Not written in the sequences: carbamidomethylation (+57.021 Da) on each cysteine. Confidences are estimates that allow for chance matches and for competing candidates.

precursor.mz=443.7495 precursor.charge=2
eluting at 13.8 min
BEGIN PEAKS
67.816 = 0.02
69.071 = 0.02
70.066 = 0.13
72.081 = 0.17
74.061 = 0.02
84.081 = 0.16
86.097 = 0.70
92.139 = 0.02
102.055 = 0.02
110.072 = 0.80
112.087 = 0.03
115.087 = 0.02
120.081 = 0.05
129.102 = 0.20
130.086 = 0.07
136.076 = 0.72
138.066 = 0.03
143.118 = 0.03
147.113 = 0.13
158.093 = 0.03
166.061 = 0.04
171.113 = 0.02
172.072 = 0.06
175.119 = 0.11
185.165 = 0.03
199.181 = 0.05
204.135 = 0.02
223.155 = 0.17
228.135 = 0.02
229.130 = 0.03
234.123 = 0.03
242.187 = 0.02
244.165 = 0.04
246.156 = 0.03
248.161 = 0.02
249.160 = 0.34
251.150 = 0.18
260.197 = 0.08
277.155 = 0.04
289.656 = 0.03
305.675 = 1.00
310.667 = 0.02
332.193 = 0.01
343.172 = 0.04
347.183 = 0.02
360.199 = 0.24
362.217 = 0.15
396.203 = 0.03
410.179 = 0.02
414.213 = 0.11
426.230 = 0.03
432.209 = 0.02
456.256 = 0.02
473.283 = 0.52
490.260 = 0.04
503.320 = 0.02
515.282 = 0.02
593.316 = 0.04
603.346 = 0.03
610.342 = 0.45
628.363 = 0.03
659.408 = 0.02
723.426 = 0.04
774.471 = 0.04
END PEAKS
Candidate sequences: {"YLHINAR": "99%"}
Theoretical neutral mass: 885.4821 Da; Precursor error: +2.7 ppm; Explained intensity: 76%; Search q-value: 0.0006; Order not fixed by the main ion series: none
Assignments: L/I immonium = 86.097, H immonium = 110.072, R-NH3 immonium = 112.087, Y immonium = 136.076, y1-NH3 = 158.093, y1 = 175.119, LH-CO internal = 223.155, IN internal = 228.135, y2-NH3 = 229.130, y2 = 246.156, a2 = 249.160, LH internal = 251.150, b2 = 277.155, y5 2+ = 305.675, y3-NH3 = 343.172, y3 = 360.199, y6 2+ = 362.217, b3-H2O = 396.203, b3 = 414.213, y4-NH3 = 456.256, y4 = 473.283, y5-NH3 = 593.316, y5 = 610.342, y6 = 723.426

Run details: Conditions of this sample: organism: SEM1b microbial consortium (Ruminiclostridium thermocellum, Coprothermobacter proteolyticus, Methanothermobacter thermautotrophicus and others); material: cells from culture; medium: spruce cellulose medium; time: 38 h. Proteins were digested with trypsin. The fragmentation method was HCD, and the measurements were made on Q Exactive.